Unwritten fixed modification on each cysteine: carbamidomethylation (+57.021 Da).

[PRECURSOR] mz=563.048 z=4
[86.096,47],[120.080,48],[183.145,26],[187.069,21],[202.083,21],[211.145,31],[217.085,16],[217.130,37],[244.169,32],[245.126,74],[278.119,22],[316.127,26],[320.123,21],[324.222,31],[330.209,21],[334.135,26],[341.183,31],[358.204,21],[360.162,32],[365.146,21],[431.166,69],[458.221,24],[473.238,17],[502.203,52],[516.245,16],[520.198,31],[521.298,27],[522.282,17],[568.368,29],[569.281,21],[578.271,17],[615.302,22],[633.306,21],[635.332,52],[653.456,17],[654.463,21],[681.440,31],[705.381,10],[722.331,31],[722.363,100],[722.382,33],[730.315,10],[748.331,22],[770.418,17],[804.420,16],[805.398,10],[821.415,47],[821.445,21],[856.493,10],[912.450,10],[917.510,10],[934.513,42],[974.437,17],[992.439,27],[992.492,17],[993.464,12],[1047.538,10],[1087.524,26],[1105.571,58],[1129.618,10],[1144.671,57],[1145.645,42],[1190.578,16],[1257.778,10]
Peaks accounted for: {"F immonium": 120.080, "L/I immonium": 86.096, "y7": 821.415, "y8": 934.513, "y2": 244.169, "b5": 520.198, "y3-NH3": 341.183, "y6": 722.331, "b9": 992.439, "b10-H2O": 1087.524, "b3-H2O": 316.127, "b3": 334.135, "b2": 187.069, "GFD internal": 320.123, "y3": 358.204, "SNY internal": 365.146, "LDPF internal": 473.238, "b9-H2O": 974.437, "b7-H2O": 730.315}
Call: EGFDALDPFIPILVSNYNPK (prob. 90%)
Modifications: none
Formula: C106H157N23O31
Monoisotopic mass: 2248.1416 Da
Bond coverage: 9 of 19
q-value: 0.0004

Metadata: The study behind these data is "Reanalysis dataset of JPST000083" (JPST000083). The analysed material came from Homo sapiens. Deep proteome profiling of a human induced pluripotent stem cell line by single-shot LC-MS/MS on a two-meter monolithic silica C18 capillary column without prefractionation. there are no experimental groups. Sample conditions: strain: 414C2 induced pluripotent stem cell line; material: cells. Digestion enzyme: trypsin. Instrument: TripleTOF 5600.